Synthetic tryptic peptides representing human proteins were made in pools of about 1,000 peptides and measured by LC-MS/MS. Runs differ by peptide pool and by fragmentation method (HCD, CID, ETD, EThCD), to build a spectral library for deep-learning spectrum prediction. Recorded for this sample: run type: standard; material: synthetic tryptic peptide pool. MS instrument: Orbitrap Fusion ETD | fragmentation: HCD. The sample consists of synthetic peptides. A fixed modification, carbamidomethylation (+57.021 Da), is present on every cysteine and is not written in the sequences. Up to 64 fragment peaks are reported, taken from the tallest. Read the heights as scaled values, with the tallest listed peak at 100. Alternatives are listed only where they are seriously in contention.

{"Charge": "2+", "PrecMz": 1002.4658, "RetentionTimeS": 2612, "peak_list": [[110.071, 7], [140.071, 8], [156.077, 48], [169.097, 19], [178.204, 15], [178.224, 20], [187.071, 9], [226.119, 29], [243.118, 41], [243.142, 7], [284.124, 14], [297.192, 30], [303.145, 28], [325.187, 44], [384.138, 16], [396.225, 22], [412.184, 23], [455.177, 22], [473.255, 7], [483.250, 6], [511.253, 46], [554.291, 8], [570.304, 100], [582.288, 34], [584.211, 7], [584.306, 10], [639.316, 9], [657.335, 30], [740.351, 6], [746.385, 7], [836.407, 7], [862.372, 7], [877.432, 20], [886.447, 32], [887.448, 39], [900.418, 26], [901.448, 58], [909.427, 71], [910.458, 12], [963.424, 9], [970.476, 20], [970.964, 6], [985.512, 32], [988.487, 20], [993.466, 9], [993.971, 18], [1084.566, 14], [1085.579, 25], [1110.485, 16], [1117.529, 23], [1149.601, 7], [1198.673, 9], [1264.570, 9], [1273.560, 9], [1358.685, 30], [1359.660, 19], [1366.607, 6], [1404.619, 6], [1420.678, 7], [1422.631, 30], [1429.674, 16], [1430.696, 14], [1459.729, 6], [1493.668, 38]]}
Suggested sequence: GEPAGVAGTM[Oxidation]ESPFSPGLFH
Assignment confidence: 0.99
Chemical formula: C89H130N22O29S
Matched intensity: 65%
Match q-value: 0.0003
Order not fixed by the main ion series: G1-E2, A4-G5, P13-F14, G17-L18
Assignments: 156.077: y1 | 303.145: y2 | 473.255: y4 | 570.304: y5 | 657.335: y6 | 901.448: y8 | 988.487: y9 | 1117.529: y10 | 1264.570: y11 | 1422.631: y13 | 1493.668: y14 | 909.427: y18^2 | 187.071: b2 | 284.124: b3 | 412.184: b5 | 511.253: b6 | 582.288: b7 | 639.316: b8 | 740.351: b9 | 970.476: y9-H2O | 1404.619: y13-H2O | 1429.674: y14-CH4SO | 877.432: y18-CH4SO^2 | 900.418: y18-H2O^2 | 483.250: a6 | 554.291: a7 | 993.466: parent-H2O^2 | 169.097: int PA | 226.119: int PAG | 325.187: int PAGV | 396.225: int PAGVA | 110.071: Imm-H | 993.971: parent-H2O^2 iso1 | 1430.696: y14-CH4SO iso1